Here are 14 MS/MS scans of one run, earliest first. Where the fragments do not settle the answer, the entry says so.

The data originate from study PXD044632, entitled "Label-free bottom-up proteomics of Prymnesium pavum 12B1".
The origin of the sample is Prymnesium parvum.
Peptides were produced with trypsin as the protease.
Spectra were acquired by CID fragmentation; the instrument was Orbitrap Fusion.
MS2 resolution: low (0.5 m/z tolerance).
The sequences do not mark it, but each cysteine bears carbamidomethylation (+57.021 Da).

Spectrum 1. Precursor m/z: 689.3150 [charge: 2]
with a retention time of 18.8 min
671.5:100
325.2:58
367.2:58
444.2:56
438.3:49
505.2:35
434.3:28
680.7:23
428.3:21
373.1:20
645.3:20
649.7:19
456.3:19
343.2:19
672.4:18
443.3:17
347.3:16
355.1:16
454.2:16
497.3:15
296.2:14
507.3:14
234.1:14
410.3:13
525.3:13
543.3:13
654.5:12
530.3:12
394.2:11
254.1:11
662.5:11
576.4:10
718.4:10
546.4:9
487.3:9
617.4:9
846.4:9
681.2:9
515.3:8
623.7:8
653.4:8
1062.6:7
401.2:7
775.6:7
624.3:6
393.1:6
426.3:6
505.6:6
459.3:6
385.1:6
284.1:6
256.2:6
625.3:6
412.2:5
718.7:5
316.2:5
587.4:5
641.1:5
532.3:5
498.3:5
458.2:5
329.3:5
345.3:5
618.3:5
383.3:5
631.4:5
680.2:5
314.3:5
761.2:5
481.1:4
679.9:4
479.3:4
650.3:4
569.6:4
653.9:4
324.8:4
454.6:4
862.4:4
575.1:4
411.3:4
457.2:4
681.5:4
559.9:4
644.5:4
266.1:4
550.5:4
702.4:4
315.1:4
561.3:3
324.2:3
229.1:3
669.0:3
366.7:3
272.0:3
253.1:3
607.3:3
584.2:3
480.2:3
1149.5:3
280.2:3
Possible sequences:
- MPSSEQTSSPAQK: probable, 90%
Organism: Prymnesium parvum
Order not shown by the fragments: M1-P2, S4-E5, P10-K13
Assignments: 443.3 y4, 530.3 y5, 718.4 y7, 617.4 y6, 846.4 y8, 1062.6 y10, 426.3 y4-NH3, 385.1 b4-H2O, 316.2 b3, 532.3 b5, 618.3 y6 13C, 761.2 b7, 229.1 b2, 1149.5 y11

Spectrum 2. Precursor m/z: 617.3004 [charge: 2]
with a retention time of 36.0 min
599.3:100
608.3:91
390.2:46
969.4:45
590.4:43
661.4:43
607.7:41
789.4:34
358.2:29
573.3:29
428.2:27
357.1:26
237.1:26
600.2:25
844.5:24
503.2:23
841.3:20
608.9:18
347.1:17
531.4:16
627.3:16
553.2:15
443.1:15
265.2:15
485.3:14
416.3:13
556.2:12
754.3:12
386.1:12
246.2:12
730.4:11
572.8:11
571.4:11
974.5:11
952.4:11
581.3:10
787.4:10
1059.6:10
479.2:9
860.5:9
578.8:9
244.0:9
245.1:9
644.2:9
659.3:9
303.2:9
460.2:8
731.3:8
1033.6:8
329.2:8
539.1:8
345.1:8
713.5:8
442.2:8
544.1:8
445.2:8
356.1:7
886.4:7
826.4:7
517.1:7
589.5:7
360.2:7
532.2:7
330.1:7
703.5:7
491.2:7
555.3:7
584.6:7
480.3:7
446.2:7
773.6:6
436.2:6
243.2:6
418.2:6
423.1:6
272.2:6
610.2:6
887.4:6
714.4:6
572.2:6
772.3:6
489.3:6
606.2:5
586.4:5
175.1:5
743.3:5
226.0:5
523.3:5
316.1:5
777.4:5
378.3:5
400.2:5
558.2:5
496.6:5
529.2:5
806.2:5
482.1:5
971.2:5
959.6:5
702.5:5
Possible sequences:
- GAMNAQASLSQR: confident, 99%
Organism: Prymnesium parvum
Order not shown by the fragments: G1-A2
Assignments: 608.3 parent-H2O 2+, 390.2 y3, 590.4 y5, 661.4 y6, 789.4 y7, 573.3 b6 or y5-NH3, 428.2 b5-NH3, 357.1 b4-NH3, 844.5 b9, 503.2 y4, 627.3 b7-NH3, 553.2 y10 2+, 556.2 b6-NH3, 974.5 y9, 1059.6 b11, 860.5 y8, 644.2 b7, 303.2 y2, 445.2 b5, 356.1 b4-H2O, 826.4 b9-H2O, 555.3 b6-H2O, 175.1 y1

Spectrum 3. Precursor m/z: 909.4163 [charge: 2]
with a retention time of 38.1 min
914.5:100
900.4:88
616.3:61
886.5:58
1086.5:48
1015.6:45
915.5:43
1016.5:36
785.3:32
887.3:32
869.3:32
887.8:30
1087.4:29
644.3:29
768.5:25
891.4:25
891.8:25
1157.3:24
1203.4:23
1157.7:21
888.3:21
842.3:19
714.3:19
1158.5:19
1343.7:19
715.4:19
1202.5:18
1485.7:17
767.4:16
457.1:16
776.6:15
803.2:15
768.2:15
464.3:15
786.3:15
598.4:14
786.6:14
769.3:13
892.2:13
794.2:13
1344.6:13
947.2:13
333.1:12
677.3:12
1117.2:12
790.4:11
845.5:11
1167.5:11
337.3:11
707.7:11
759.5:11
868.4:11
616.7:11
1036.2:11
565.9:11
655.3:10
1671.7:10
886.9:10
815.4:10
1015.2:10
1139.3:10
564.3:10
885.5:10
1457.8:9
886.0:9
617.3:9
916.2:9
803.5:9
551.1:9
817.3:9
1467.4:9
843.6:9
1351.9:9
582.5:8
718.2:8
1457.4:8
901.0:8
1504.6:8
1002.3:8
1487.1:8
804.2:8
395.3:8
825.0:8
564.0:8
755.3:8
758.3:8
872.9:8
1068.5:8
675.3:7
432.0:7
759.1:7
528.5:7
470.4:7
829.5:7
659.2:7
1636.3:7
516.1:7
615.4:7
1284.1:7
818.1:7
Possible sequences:
- MGTANGEAATPSNPSVADK: confident, 99%
Organism: Prymnesium parvum
Order not shown by the fragments: M1-G2, T3-A4, G6-E7, S12-N13, P14-V16, A17-D18
Assignments: 914.5 y9, 900.4 parent-H2O 2+, 616.3 y6, 886.5 b10-H2O, 1086.5 y11, 1015.6 y10, 915.5 y9 13C, 1016.5 y10 13C, 785.3 b9-H2O, 1087.4 y11 13C, 644.3 b7-NH3, 1157.7 y12, 714.3 b8-H2O, 1158.5 y12 13C, 1343.7 y14, 1202.5 b13, 1485.7 b16, 457.1 b5-H2O, 786.3 b9-H2O 13C, 598.4 y6-H2O, 1344.6 y14 13C, 333.1 y3, 1671.7 b18, 815.4 y17 2+, 1457.8 y15, 817.3 y8, 1068.5 y11-H2O

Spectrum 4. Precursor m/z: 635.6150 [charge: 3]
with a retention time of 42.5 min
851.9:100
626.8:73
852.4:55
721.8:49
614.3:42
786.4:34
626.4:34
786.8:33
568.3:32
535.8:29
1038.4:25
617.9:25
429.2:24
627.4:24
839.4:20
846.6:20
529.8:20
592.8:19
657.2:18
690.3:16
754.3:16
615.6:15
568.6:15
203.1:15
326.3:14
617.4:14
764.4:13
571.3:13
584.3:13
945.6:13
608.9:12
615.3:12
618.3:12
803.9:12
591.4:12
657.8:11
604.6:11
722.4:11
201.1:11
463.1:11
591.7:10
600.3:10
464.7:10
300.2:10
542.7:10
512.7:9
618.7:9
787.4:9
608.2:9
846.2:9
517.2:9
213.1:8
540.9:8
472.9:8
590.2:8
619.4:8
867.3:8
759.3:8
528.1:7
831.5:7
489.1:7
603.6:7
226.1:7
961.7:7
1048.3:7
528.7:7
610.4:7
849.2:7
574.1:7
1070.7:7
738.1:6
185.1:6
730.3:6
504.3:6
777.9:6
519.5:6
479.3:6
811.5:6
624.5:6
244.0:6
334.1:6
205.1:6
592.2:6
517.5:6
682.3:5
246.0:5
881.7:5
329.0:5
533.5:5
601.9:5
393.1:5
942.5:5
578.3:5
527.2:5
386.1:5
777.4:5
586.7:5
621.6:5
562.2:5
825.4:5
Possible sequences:
- AMMEEEQQASRPPMNR: confident, 99%
Organism: Prymnesium parvum
Order not shown by the fragments: A1-M2, P13-R16
Assignments: 851.9 y14 2+, 721.8 y12 2+, 614.3 y5, 786.4 y13 2+, 568.3 b10 2+, 429.2 y7 2+, 839.4 y7-H2O, 592.8 y10 2+, 657.2 y11 2+, 203.1 b2, 615.3 y5 13C, 463.1 b4, 464.7 y8 2+, 517.2 y4, 1048.3 b9, 849.2 b7, 185.1 b2-H2O, 334.1 b3

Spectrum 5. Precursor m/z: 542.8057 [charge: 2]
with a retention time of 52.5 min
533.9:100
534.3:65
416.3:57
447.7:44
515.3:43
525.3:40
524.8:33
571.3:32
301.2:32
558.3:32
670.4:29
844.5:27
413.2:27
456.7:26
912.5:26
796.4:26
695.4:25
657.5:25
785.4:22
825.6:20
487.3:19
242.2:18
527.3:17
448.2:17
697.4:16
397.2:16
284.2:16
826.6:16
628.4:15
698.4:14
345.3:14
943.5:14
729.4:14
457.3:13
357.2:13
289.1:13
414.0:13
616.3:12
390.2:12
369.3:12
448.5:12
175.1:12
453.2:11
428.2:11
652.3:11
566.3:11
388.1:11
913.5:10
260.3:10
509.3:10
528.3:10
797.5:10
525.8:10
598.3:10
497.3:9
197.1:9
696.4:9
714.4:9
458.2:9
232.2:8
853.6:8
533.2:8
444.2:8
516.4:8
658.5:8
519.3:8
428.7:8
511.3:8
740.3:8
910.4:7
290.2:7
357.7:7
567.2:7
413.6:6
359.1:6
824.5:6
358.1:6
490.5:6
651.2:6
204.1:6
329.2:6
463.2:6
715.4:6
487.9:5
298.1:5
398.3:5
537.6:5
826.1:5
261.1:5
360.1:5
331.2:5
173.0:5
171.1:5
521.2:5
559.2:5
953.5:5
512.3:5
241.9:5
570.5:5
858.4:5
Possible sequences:
- ATSPAVAAALGR: confident, 99%
Organism: Prymnesium parvum
Order not shown by the fragments: A1-T2
Assignments: 533.9 parent-H2O 2+, 416.3 y4, 558.3 y6, 413.2 y9 2+, 456.7 y10 2+, 912.5 y10, 657.5 y7, 825.6 y9, 487.3 y5, 242.2 b3-H2O, 527.3 b6, 345.3 y3, 357.2 b4, 175.1 y1, 428.2 b5, 913.5 y10 13C, 260.3 b3, 509.3 b6-H2O, 598.3 b7, 232.2 y2, 853.6 b10, 658.5 y7 13C, 740.3 b9, 910.4 b11, 329.2 a4, 173.0 b2, 559.2 y6 13C

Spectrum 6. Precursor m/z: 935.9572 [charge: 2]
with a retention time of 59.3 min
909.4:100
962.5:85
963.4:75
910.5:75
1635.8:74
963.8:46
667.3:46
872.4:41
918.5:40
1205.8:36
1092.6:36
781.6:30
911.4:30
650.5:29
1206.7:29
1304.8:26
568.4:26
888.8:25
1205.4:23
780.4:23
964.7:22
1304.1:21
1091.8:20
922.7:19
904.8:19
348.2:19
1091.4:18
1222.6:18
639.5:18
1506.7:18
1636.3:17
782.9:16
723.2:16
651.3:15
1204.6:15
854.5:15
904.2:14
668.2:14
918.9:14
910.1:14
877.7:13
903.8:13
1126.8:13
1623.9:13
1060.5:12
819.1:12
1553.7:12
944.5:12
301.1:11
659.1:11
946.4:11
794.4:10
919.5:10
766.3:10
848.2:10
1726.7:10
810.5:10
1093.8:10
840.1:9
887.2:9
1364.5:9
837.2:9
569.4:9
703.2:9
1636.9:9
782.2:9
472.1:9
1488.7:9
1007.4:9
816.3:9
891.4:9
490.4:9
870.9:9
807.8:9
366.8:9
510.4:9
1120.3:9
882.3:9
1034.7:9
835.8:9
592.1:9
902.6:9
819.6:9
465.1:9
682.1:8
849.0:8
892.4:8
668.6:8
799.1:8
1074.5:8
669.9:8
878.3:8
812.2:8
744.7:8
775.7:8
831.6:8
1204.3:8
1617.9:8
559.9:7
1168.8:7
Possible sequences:
- HVESDVLEPTNPYAATK: probable, 90%
Organism: Prymnesium parvum
Order not shown by the fragments: H1-D5, P9-N11, P12-A15, T16-K17
Assignments: 909.4 b8, 962.5 y9, 667.3 b6, 650.5 y6, 568.4 b5, 780.4 b7, 1091.8 y10, 348.2 b3-H2O, 651.3 y6 13C, 1204.6 y11 or b11-NH3, 668.2 b6 13C, 1623.9 b15, 569.4 b5 13C, 891.4 b8-H2O, 1074.5 y10-NH3, 744.7 y14-H2O 2+, 1617.9 y15-NH3

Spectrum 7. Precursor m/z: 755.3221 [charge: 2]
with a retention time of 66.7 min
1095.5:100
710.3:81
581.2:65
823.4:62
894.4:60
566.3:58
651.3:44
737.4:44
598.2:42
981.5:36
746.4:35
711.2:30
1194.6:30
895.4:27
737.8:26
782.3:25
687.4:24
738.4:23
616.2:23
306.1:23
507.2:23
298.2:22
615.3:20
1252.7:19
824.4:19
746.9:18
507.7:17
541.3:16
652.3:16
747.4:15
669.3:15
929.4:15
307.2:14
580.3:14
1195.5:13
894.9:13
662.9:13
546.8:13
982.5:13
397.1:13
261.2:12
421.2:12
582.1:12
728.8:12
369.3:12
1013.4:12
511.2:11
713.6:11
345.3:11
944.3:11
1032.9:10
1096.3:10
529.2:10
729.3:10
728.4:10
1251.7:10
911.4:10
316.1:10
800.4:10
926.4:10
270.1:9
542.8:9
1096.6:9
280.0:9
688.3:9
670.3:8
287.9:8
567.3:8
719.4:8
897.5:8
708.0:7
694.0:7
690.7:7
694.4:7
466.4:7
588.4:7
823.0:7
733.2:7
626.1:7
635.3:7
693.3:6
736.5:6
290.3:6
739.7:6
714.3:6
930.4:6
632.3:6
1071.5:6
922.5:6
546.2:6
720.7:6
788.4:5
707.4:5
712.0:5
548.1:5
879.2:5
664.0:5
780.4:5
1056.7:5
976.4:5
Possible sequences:
- EWVNSALECCGGK: confident, 99%
Organism: Prymnesium parvum
Order not shown by the fragments: E1-W2, G11-K13
Assignments: 1095.5 y10, 710.3 y6, 581.2 y5, 823.4 y7, 894.4 y8, 598.2 b5-H2O or y11 2+, 981.5 y9, 746.4 parent-H2O 2+, 711.2 y6 13C, 1194.6 y11, 782.3 b7-H2O, 687.4 b6, 616.2 b5, 298.2 b2-H2O, 824.4 y7 13C, 669.3 b6-H2O, 929.4 b8, 1195.5 y11 13C, 982.5 y9 13C, 261.2 y3, 421.2 y4, 582.1 y5 13C, 511.2 b4-H2O, 529.2 b4, 911.4 b8-H2O, 316.1 b2, 800.4 b7, 688.3 b6 13C, 588.4 a5, 693.3 y6-NH3, 930.4 b8 13C, 1071.5 b9-H2O

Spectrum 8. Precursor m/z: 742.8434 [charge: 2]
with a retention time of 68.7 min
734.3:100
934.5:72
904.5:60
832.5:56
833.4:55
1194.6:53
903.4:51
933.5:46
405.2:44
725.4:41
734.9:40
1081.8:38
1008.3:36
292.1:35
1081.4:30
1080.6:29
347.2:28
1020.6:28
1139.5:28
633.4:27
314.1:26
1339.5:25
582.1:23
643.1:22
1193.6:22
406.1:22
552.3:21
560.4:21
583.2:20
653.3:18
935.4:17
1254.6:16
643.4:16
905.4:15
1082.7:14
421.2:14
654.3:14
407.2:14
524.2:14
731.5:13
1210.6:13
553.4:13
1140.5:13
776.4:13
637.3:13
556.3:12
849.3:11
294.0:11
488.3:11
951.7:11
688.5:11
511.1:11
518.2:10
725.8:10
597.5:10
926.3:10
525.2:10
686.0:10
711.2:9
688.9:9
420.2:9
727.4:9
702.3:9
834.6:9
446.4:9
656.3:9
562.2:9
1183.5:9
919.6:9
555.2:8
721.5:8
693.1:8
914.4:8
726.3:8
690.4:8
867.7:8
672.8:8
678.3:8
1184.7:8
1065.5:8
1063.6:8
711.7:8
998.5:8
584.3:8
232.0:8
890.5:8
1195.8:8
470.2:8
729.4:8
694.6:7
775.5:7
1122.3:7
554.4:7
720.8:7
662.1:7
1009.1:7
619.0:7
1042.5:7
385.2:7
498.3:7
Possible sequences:
- MCLFTGSQNVAEK: confident, 99%
Organism: Prymnesium parvum
Order not shown by the fragments: M1-C2, A11-K13
Assignments: 734.3 parent-H2O 2+, 832.5 y8, 933.5 y9, 405.2 b3, 292.1 b2, 1080.6 y10, 347.2 y3, 1193.6 y11, 552.3 b4, 560.4 y5, 653.3 b5, 524.2 a4, 688.5 y6, 597.5 y11 2+, 446.4 y4, 1063.6 y10-NH3, 775.5 y7

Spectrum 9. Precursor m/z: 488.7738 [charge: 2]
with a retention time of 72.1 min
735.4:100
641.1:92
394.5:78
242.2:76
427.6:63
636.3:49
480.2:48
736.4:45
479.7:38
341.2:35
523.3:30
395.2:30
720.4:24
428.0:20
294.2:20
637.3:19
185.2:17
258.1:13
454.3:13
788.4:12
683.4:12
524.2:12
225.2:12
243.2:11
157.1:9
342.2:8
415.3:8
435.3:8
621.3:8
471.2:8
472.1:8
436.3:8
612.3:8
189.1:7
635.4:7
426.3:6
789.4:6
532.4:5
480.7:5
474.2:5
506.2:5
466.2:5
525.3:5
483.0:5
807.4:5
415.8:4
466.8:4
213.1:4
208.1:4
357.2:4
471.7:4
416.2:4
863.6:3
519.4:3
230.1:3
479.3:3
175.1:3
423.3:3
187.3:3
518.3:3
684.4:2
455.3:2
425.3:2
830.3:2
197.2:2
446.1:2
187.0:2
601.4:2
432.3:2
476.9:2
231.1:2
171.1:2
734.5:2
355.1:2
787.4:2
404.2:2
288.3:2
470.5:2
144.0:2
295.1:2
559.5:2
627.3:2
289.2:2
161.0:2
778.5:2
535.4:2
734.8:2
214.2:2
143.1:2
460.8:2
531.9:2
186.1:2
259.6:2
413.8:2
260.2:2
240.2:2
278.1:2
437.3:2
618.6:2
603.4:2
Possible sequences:
- LQVLGGDFK: confident, 99%
Organism: Prymnesium parvum
Order not shown by the fragments: G6-D7, F8-K9
Assignments: 735.4 y7, 242.2 b2, 636.3 y6, 480.2 parent-H2O 2+, 736.4 y7 13C, 341.2 b3, 523.3 y5, 294.2 y2, 637.3 y6 13C, 454.3 b4, 683.4 b7, 524.2 y5 13C, 225.2 b2-NH3, 426.3 a4, 506.2 y5-NH3, 466.2 y4, 863.6 y8, 684.4 b7 13C, 455.3 b4 13C

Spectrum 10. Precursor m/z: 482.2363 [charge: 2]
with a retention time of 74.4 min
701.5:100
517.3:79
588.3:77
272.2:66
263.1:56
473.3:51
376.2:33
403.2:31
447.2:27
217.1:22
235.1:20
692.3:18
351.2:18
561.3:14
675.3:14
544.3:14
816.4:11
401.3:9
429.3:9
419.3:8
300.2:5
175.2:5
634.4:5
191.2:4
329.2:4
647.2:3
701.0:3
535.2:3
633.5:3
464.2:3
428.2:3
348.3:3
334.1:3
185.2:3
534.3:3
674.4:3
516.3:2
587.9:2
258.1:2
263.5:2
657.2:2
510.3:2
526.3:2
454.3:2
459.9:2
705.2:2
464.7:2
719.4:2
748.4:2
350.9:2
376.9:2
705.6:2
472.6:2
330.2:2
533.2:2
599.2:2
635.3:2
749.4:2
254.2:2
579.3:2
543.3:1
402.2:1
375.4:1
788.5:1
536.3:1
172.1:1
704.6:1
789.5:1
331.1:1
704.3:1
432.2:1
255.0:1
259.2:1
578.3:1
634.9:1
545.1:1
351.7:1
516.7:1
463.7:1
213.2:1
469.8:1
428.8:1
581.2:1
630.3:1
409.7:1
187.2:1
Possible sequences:
- FDLANMPR: confident, 99%
Organism: Prymnesium parvum
Order not shown by the fragments: none
Assignments: 701.5 y6, 517.3 y4, 588.3 y5, 272.2 y2, 263.1 b2, 473.3 parent-H2O 2+, 376.2 b3, 403.2 y3, 447.2 b4, 235.1 a2, 692.3 b6, 351.2 y6 2+, 561.3 b5, 675.3 b6-NH3, 544.3 b5-NH3, 816.4 y7, 429.3 b4-H2O, 419.3 a4, 175.2 y1, 348.3 a3, 674.4 b6-H2O, 545.1 b5-NH3 13C

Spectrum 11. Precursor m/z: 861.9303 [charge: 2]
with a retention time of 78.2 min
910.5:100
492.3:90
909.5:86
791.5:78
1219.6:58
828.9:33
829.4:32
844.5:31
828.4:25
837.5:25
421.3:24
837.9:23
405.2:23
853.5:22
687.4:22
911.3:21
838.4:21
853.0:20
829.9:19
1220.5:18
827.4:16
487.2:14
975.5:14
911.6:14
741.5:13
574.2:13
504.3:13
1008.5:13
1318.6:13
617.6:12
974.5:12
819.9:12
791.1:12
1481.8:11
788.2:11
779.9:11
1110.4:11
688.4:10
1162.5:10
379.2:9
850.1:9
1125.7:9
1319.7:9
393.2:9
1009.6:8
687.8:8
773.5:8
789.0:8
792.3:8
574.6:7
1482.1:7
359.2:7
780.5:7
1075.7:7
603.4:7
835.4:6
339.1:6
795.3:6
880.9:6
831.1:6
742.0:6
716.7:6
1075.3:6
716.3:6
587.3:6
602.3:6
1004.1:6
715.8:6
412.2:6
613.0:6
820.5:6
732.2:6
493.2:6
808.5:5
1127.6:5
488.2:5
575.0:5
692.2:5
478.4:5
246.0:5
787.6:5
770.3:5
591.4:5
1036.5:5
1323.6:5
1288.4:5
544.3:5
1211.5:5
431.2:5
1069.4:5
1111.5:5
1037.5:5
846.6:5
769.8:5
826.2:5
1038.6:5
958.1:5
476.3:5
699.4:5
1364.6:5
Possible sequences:
- LQYVGSTDGDLSGAIAR: confident, 99%
Organism: Prymnesium parvum
Order not shown by the fragments: L1-Q2, S6-T7, D8-D10, S12-A14, A16-R17
Assignments: 1219.6 y13, 421.3 y9-H2O 2+, 405.2 b3, 687.4 y7, 853.0 parent-H2O 2+, 1220.5 y13 13C, 487.2 y5 or b4-NH3, 741.5 y15 2+, 574.2 y6, 504.3 b4, 1318.6 y14, 974.5 y10, 1481.8 y15, 1162.5 y12, 1319.7 y14 13C, 359.2 y3, 412.2 y4-H2O, 246.0 y2, 1036.5 b10, 544.3 b5-NH3, 476.3 a4, 1364.6 b14

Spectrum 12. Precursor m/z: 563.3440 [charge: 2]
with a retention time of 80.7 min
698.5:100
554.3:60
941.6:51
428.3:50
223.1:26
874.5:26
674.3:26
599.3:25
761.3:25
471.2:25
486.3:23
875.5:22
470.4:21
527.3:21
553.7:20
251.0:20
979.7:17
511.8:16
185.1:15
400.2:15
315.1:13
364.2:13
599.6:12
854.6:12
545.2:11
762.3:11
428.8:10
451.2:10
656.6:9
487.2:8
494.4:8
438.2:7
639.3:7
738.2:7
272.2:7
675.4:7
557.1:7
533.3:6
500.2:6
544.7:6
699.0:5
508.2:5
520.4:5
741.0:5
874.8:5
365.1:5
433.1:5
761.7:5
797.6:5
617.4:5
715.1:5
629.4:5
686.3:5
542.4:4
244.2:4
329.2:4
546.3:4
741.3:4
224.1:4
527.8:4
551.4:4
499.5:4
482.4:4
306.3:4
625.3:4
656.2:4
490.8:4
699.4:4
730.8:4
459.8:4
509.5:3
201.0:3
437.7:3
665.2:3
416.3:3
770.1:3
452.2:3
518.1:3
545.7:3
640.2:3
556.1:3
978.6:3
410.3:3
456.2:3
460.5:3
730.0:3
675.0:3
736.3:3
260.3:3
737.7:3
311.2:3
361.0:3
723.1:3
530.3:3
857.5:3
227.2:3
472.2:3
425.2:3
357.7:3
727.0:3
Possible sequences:
- AISGVVEPLLK: confident, 99%
Organism: Prymnesium parvum
Order not shown by the fragments: A1-I2, P8-L9
Assignments: 698.5 y6, 554.3 parent-H2O 2+, 941.6 y9, 428.3 b5, 599.3 y5, 470.4 y4, 527.3 b6, 979.7 b10, 185.1 b2, 854.6 y8, 272.2 b3, 797.6 y7, 244.2 a3, 329.2 b4, 410.3 b5-H2O, 260.3 y2, 311.2 b4-H2O

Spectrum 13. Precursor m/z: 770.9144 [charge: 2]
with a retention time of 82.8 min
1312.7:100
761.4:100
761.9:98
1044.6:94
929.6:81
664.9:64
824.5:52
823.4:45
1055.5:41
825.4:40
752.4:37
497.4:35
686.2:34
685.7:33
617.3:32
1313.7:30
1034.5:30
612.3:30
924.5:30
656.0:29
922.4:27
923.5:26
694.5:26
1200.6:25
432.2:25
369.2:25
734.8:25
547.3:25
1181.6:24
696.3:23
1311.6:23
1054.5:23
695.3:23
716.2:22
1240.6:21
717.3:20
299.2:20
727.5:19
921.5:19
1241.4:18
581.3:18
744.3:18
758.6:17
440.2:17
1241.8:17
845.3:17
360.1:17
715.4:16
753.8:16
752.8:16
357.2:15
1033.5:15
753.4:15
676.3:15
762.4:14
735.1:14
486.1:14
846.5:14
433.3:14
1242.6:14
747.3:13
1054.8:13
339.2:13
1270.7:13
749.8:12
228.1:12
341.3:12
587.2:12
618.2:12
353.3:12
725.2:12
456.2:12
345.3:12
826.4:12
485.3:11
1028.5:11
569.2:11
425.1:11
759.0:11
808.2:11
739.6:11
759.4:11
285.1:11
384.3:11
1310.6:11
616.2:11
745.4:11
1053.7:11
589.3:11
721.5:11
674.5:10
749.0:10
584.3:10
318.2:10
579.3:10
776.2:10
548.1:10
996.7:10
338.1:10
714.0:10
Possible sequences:
- LVQGVDPSASELLGR: confident, 99%
Organism: Prymnesium parvum
Order not shown by the fragments: L1-V2, G4-V5, P7-A9, S10-L12, L13-R15
Assignments: 761.9 parent-H2O 2+, 1044.6 y10, 929.6 y9, 664.9 y13 2+, 497.4 b5, 612.3 b6, 1200.6 y12, 341.3 b3, 345.3 y3, 674.5 y6

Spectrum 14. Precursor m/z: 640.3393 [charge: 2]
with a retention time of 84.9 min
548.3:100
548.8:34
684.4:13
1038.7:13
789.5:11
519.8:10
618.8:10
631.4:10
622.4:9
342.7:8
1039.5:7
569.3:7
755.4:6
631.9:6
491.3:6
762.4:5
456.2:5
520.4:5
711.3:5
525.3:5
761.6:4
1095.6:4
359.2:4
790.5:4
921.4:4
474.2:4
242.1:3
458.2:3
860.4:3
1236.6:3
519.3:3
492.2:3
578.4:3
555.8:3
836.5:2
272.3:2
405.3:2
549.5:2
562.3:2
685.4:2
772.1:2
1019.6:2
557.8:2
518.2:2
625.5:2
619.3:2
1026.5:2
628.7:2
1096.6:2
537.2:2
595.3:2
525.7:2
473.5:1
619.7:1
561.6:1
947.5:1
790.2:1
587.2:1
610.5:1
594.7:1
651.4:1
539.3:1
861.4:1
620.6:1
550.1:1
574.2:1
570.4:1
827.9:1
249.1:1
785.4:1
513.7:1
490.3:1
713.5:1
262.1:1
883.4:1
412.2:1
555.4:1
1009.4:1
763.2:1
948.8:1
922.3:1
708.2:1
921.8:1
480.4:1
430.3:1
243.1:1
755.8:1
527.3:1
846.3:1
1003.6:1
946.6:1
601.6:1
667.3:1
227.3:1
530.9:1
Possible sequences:
- ALPGWDAPLPSR: likely, 70%
- ALPGWADPLPSR: unlikely, 15%
Two adjacent residues could be the other way round.
Assignments for the first candidate: 548.3 y10 2+, 631.4 parent-H2O 2+, 622.4 y6-H2O or b6-H2O, 569.3 y5, 755.4 y7, 711.3 b7, 525.3 b5, 1095.6 y10, 359.2 y3, 921.4 b9, 1096.6 y10 13C, 570.4 y5 13C